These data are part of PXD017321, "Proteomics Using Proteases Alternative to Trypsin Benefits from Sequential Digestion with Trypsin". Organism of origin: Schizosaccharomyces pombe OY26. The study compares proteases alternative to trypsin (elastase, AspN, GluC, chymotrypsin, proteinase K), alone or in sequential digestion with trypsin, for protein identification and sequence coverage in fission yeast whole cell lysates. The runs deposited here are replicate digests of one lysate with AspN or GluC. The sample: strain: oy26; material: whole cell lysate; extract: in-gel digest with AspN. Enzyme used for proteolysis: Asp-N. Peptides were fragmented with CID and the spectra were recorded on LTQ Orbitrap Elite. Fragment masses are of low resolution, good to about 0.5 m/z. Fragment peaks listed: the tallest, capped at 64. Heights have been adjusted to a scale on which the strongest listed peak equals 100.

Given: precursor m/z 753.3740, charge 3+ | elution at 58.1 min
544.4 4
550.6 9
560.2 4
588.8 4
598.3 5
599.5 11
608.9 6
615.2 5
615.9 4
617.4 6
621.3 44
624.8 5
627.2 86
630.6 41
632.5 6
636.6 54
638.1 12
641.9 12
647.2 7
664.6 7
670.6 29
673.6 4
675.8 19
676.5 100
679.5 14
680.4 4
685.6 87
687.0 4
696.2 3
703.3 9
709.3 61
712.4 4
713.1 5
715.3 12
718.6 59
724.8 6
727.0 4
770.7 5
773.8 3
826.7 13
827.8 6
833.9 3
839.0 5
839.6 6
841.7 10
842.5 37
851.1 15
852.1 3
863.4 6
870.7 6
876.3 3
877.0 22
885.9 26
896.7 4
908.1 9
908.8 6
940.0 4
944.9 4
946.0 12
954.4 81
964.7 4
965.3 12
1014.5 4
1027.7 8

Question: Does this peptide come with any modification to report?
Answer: No, none.

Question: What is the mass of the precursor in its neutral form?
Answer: (m/z − 1.00728) × 3 = 2257.100 Da.

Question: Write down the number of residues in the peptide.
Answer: Residue count: 20.

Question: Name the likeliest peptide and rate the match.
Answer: DDVNYGVAQRRLTGHSHFVS, 0.99

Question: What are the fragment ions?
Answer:
636.6: b17+++
638.1: b11++
685.6: b18+++ or b12-H2O++
715.3: y19+++
718.6: b19+++
826.7: y15++
841.7: b15++
885.9: b16++
908.1: y16++
954.4: b17++
965.3: y17++

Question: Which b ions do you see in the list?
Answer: b11, b15, b16, b17 and b19.

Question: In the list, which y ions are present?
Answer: y15, y16, y17 and y19.